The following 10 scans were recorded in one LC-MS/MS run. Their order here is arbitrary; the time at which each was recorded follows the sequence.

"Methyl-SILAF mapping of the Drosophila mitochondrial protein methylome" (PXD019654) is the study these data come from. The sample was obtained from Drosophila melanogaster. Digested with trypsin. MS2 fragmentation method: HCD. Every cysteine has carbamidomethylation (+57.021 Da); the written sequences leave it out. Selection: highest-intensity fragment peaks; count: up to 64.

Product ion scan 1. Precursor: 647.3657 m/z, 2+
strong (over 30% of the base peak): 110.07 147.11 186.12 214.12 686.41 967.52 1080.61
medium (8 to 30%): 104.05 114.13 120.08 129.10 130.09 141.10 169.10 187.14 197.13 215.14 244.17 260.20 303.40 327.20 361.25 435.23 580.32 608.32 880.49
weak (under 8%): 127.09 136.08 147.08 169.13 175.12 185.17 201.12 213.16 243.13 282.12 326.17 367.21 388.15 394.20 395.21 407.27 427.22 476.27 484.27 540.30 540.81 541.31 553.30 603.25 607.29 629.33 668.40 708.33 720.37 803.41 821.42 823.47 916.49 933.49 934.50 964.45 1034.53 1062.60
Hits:
1) NVLSGHPLDTIK: 99%
Fragment matches: immonium H (110.07); y1-H2O+ (129.10); y1-NH3+ (130.09); y1+ (147.11); internal VL-CO (185.17); a2+ (186.12); internal TI-CO (187.14); internal TI-H2O (197.13); internal LS (201.12); internal VL (213.16); b2+ (214.12); internal TI (215.14); y2+ (260.20); internal SGH (282.12); internal PLD (326.17); b3+ (327.20); y3+ (361.25); internal LSGH (395.21); internal PLDT (427.22); y4+ (476.27); y9++ (484.27); internal PLDTI (540.30); y10++ (540.81); y10++ M+1 (541.31); a6+ (580.32); b6+ (608.32); y6-H2O+ (668.40); y6+ (686.41); y7+ (823.47); y8+ (880.49); b9+ (933.49); y9+ (967.52); b10+ (1034.53); y10-H2O+ (1062.60); y10+ (1080.61)
RT (min): 82.4

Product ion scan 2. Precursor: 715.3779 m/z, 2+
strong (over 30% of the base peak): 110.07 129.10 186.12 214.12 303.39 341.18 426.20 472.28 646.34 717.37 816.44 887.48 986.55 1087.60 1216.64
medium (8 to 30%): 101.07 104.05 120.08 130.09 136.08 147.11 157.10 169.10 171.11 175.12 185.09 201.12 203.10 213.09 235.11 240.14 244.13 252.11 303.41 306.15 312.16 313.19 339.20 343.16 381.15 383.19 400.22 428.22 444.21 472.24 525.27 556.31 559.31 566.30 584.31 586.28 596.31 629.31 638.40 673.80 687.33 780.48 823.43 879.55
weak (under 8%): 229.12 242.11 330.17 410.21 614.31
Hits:
1) NVETVAVAPTICR: 99%
Fragment matches: internal AP (169.10); internal VA (171.11); y1+ (175.12); a2+ (186.12); internal TV (201.12); b2+ (214.12); internal VE (229.12); internal VET-H2O (312.16); internal VET (330.17); internal AVAP (339.20); b3+ (343.16); b4-H2O+ (426.20); b4+ (444.21); b5-H2O+ (525.27); b6-H2O+ (596.31); b6+ (614.31); y5-NH3+ (629.31); y5+ (646.34); y6+ (717.37); y7+ (816.44); y8+ (887.48); y9+ (986.55); y10+ (1087.60); y11+ (1216.64)
RT (min): 82.0

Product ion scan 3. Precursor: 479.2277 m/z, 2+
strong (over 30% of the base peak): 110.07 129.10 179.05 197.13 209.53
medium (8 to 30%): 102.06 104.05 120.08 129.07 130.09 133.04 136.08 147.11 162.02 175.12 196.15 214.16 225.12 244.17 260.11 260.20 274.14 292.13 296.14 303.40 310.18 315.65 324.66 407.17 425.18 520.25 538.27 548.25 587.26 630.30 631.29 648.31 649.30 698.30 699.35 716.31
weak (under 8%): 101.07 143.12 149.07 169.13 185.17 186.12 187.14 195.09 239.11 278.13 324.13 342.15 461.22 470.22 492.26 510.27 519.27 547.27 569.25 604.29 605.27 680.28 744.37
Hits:
1) QIEGHTIC: 99%
Fragment matches: a1+ (101.07); immonium E (102.06); immonium H (110.07); immonium C(cam) (133.04); y1+ (179.05); a2+ (214.16); b2-NH3+ (225.12); b5-H2O++ (274.14); internal GHT-H2O (278.13); y2+ (292.13); internal GHT (296.14); internal EGH (324.13); b6-H2O++ (324.66); internal EGHT (425.18); parent-H2O++ (470.22); b5-H2O+ (547.27); b5-NH3+ (548.25); y5-H2O+ (569.25); y5+ (587.26); b6-H2O+ (648.31); b6-NH3+ (649.30); y6-H2O+ (698.30); y6+ (716.31)
RT (min): 53.9

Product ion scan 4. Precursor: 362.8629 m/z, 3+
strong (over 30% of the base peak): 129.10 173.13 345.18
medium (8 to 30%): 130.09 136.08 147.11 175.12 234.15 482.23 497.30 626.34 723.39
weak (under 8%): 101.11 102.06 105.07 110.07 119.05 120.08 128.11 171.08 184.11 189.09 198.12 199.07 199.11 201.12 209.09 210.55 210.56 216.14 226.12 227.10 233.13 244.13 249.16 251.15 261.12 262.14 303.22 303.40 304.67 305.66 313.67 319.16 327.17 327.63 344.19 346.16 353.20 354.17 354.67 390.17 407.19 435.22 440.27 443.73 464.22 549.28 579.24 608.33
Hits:
1) SIYPEGHKR: 99%
Fragment matches: immonium K (101.11); immonium E (102.06); immonium H (110.07); immonium Y (136.08); a2+ (173.13); y1+ (175.12); b2+ (201.12); y2+ (303.22); y5-H2O++ (304.67); y5++ (313.67); y6-H2O++ (353.20); internal YPE (390.17); y7-NH3++ (435.22); y3+ (440.27); y7++ (443.73); y4+ (497.30); internal PEGHK (549.28); y5-H2O+ (608.33); y5+ (626.34); y6+ (723.39)
RT (min): 41.1

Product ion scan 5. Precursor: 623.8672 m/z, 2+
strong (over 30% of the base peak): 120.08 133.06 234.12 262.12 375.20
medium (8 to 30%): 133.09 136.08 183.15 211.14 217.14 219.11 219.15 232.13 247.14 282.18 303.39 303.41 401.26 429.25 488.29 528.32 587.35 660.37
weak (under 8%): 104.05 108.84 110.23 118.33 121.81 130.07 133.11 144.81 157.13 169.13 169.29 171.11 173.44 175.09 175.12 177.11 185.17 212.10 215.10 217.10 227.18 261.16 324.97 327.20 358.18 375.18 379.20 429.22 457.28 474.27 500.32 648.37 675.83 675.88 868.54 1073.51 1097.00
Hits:
1) NFILVPIAFVN: 99%
Fragment matches: immonium F (120.08); y1+ (133.06); internal PI-CO (183.15); internal PI (211.14); y2-NH3+ (215.10); internal AF (219.11); internal FV-CO (219.15); internal IL (227.18); y2+ (232.13); a2+ (234.12); internal FV (247.14); internal FI (261.16); b2+ (262.12); internal PIA (282.18); b3-NH3+ (358.18); b3+ (375.20); y3+ (379.20); internal PIAF (429.25); b4+ (488.29); internal PIAFV (528.32); b5+ (587.35); y6+ (660.37); b8+ (868.54)
RT (min): 144.1

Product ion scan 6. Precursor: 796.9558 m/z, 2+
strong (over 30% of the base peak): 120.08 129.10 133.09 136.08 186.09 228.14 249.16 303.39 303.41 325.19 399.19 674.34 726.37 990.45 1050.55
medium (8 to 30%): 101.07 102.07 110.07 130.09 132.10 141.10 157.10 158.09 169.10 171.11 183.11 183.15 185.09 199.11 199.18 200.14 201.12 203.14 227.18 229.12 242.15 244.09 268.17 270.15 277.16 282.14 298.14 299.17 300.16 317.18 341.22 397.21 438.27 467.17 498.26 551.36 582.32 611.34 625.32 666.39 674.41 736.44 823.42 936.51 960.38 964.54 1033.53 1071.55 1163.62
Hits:
1) TPAEVLDPLNLLNAL: 99%
Fragment matches: y1+ (132.10); a2+ (171.11); b2+ (199.11); y2+ (203.14); a3+ (242.15); b3+ (270.15); internal PAE (298.14); y3-H2O+ (299.17); y3-NH3+ (300.16); y3+ (317.18); internal PLN (325.19); internal LNL (341.22); internal PAEV (397.21); b4+ (399.19); internal PLNL (438.27); b5+ (498.26); internal PLNLL (551.36); b6+ (611.34); internal PAEVLD (625.32); b7+ (726.37); b8+ (823.42); b9+ (936.51); y9-H2O+ (964.54); b10-NH3+ (1033.53); b10+ (1050.55); b11+ (1163.62)
RT (min): 148.2

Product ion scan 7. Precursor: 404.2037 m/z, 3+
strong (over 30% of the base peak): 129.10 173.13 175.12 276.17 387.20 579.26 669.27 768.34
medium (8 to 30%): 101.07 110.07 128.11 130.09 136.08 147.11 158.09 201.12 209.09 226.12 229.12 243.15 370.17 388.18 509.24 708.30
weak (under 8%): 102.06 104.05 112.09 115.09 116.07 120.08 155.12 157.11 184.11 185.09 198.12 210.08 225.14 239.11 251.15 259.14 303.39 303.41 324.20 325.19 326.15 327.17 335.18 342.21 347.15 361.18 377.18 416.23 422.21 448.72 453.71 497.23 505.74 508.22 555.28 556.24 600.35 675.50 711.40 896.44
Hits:
1) TVNKVCSSGMK: 99%
Fragment matches: immonium M (104.05); y1-H2O+ (129.10); y1-NH3+ (130.09); y1+ (147.11); a2+ (173.13); b2+ (201.12); y3+ (335.18); internal VNK (342.21); y4+ (422.21); y8++ (448.72); y9-NH3++ (497.23); y9++ (505.74); y5+ (509.24); y10++ (555.28); y6+ (669.27); y7+ (768.34); y8+ (896.44)
RT (min): 41.1

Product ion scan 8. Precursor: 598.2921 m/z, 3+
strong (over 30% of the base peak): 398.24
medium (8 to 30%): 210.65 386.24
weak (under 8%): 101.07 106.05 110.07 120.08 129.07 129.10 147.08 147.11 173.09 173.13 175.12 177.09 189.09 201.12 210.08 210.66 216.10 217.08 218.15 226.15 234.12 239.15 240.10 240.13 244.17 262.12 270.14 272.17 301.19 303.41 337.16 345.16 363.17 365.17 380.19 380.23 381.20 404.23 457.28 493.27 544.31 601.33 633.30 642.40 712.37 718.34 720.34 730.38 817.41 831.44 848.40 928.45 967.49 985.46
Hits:
1) KQFNDSQQSEGSAPAAK: 99%
Fragment matches: immonium Q (101.07); b2-H2O++ (120.08); y1-H2O+ (129.10); y1+ (147.11); y2-NH3+ (201.12); internal GSA (216.10); y2+ (218.15); b2-H2O+ (239.15); b2-NH3+ (240.13); y4+ (386.24); b3+ (404.23); y5+ (457.28); y6+ (544.31); y7+ (601.33); b5+ (633.30); y8-H2O+ (712.37); b6+ (720.34); y8+ (730.38); y9+ (817.41); b7+ (848.40); y10-NH3+ (928.45)
RT (min): 44.0

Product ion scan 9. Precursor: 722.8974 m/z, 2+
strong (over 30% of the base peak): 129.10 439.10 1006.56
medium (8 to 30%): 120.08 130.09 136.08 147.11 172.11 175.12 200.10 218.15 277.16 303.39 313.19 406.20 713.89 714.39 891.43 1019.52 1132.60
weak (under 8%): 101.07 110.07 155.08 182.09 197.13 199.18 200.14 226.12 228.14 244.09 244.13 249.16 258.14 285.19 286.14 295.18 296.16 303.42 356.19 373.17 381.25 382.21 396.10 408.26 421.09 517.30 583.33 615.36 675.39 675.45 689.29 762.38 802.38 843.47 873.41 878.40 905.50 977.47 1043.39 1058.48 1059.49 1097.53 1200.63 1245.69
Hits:
1) QALIKENMGELAK: 99%
Fragment matches: a1+ (101.07); y1-H2O+ (129.10); y1-NH3+ (130.09); y1+ (147.11); a2+ (172.11); b2-H2O+ (182.09); b2+ (200.10); y2-H2O+ (200.14); y2+ (218.15); a3+ (285.19); b3-H2O+ (295.18); b3-NH3+ (296.16); b3+ (313.19); b4-H2O+ (408.26); y5+ (517.30); parent-H2O++ (713.89); parent-NH3++ (714.39); y7+ (762.38); y8-H2O+ (873.41); y8+ (891.43); y9+ (1019.52); b10-NH3+ (1097.53); y10+ (1132.60); y11+ (1245.69)
RT (min): 79.3

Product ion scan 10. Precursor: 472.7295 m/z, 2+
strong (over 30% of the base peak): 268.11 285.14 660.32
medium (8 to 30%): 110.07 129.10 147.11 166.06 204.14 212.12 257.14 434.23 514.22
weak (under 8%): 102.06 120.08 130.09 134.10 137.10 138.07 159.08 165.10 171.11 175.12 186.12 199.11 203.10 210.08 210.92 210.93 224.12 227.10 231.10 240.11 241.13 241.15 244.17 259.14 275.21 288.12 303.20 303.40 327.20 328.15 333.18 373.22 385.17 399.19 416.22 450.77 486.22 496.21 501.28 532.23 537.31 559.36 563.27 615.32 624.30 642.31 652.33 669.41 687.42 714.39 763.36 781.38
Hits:
1) FHPETGEK: 98%
Fragment matches: immonium E (102.06); immonium H (110.07); immonium F (120.08); y1-H2O+ (129.10); y1-NH3+ (130.09); y1+ (147.11); internal TG (159.08); internal PE-CO (199.11); internal ET-CO (203.10); internal PE (227.10); internal ET (231.10); a2+ (257.14); b2+ (285.14); internal ETG (288.12); internal PET (328.15); y3+ (333.18); internal PETG (385.17); y7++ (399.19); y4-H2O+ (416.22); y4+ (434.23); internal PETGE (514.22); y5+ (563.27); y6-H2O+ (642.31); y6+ (660.32)
RT (min): 40.6